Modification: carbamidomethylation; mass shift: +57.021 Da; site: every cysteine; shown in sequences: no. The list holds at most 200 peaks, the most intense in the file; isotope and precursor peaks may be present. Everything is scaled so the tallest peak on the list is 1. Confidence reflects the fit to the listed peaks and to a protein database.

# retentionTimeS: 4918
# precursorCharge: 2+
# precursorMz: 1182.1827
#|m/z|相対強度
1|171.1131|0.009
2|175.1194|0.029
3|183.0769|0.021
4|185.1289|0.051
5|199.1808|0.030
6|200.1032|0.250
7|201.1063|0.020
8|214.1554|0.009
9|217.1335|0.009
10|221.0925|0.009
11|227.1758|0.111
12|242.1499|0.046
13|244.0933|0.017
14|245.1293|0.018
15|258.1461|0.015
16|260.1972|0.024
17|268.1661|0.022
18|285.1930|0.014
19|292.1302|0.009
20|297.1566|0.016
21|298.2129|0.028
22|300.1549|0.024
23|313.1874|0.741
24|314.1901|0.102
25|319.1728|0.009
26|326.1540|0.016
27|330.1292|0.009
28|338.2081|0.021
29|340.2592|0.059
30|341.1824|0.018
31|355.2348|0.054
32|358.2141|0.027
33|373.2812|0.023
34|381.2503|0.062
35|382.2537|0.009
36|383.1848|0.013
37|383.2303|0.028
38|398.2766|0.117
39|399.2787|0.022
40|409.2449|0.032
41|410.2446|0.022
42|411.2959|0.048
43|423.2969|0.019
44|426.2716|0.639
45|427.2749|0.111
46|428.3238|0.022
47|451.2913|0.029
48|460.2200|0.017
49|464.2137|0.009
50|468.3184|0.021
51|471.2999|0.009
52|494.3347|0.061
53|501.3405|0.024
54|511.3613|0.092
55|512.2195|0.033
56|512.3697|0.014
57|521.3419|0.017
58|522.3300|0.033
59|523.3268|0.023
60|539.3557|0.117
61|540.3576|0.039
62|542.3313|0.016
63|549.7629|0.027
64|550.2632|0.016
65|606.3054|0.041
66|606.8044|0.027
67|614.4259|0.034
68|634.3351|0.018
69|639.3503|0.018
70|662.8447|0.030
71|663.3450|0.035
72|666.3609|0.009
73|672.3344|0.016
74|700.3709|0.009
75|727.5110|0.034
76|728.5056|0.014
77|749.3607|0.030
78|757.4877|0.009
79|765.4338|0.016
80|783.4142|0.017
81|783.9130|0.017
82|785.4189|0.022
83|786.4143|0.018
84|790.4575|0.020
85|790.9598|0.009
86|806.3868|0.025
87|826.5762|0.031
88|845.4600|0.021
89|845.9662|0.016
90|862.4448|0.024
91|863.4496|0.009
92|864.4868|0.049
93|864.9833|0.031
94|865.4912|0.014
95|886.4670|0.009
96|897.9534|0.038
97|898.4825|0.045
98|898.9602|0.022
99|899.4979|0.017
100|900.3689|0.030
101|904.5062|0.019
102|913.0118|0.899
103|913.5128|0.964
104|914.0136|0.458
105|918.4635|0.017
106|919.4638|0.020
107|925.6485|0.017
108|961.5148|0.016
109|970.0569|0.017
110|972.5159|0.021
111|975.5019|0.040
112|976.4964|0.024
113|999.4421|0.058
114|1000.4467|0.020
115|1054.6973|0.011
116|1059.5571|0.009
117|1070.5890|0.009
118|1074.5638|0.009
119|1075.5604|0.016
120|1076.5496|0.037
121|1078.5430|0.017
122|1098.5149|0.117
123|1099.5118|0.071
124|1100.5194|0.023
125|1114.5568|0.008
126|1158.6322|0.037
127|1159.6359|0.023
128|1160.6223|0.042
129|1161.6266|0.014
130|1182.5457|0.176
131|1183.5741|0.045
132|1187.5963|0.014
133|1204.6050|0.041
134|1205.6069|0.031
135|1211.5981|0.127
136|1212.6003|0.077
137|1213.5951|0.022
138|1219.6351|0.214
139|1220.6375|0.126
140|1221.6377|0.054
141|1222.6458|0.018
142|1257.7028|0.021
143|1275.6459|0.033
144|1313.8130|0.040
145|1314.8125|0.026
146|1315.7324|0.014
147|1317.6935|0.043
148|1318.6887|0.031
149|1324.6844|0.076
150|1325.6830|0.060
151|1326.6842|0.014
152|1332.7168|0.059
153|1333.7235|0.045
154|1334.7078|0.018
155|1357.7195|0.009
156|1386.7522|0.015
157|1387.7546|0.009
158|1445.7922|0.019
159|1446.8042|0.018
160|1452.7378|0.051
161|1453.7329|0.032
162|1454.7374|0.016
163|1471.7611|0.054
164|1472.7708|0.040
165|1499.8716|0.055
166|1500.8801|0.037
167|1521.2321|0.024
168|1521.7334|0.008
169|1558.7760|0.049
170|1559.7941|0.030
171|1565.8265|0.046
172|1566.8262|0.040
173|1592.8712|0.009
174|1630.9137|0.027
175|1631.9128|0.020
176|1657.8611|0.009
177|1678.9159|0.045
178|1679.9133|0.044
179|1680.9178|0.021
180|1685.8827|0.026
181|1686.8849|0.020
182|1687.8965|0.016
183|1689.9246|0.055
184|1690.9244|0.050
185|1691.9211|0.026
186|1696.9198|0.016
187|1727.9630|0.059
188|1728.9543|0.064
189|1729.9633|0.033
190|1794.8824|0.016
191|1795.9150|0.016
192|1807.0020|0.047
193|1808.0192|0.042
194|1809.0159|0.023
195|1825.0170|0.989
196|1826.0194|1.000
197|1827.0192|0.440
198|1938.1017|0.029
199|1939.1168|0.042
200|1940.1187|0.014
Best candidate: AQLLIPPMGEGTTEVVIIQLLK
How sure: 0.99
Modified residues: none
Theoretical neutral mass: 2362.3546 Da
Source protein: Dihydrolipoamide acetyltransferase component of pyruvate dehydrogenase complex (GPY51_15775, A0A6L9JTY4)
Protein positions: 2-23
Neutral mass: 2362.351 Da
Residues whose order the peaks leave open: A1-Q2, G9-E10, G11-T13, L21-K22
Assignments: b(2)-NH3+ at 183.0769 | internal-LL-CO at 199.1808 | b(2)+ at 200.1032 | b(2)+ M+1 at 201.1063 | internal-QL-CO at 214.1554 | internal-LL at 227.1758 | internal-QL at 242.1499 | internal-GEG at 244.0933 | y(2)+ at 260.1972 | a(3)+ at 285.1930 | b(3)+ at 313.1874 | b(3)+ M+1 at 314.1901 | internal-PPM at 326.1540 | internal-LLI at 340.2592 | internal-QLL at 355.2348 | y(3)+ at 373.2812 | a(4)+ at 398.2766 | a(4)+ M+1 at 399.2787 | b(4)-NH3+ at 409.2449 | b(4)+ at 426.2716 | b(4)+ M+1 at 427.2749 | internal-QLLI at 468.3184 | y(4)+ at 501.3405 | a(5)+ at 511.3613 | internal-PPMGE at 512.2195 | a(5)+ M+1 at 512.3697 | b(5)-H2O+ at 521.3419 | b(5)-NH3+ at 522.3300 | b(5)-NH3+ M+1 at 523.3268 | b(5)+ at 539.3557 | b(5)+ M+1 at 540.3576 | y(5)+ at 614.4259 | y(6)+ at 727.5110 | y(6)+ M+1 at 728.5056 | y(7)+ at 826.5762 | y(17)++ at 913.0118 | y(17)++ M+1 at 913.5128 | y(17)++ M+2 at 914.0136 | y(8)+ at 925.6485 | y(9)+ at 1054.6973 | y(12)+ at 1313.8130 | y(12)+ M+1 at 1314.8125 | y(14)+ at 1499.8716 | y(14)+ M+1 at 1500.8801 | y(15)+ at 1630.9137 | y(15)+ M+1 at 1631.9128 | y(16)+ at 1727.9630 | y(16)+ M+1 at 1728.9543 | y(16)+ M+2 at 1729.9633 | y(17)-H2O+ at 1807.0020 | y(17)-H2O+ M+1 at 1808.0192 | y(17)-H2O+ M+2 at 1809.0159 | y(17)+ at 1825.0170 | y(17)+ M+1 at 1826.0194 | y(17)+ M+2 at 1827.0192 | y(18)+ at 1938.1017 | y(18)+ M+1 at 1939.1168 | y(18)+ M+2 at 1940.1187

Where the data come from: Organism of origin: Photorhabdus laumondii. Cell pellets lysed in deoxycholate buffer, reduced with TCEP, alkylated with chloroacetamide, trypsin digested, desalted on C18 spin columns; nanoLC C18 30 min gradient on Q Exactive Plus, label-free quantification. The protease used was trypsin.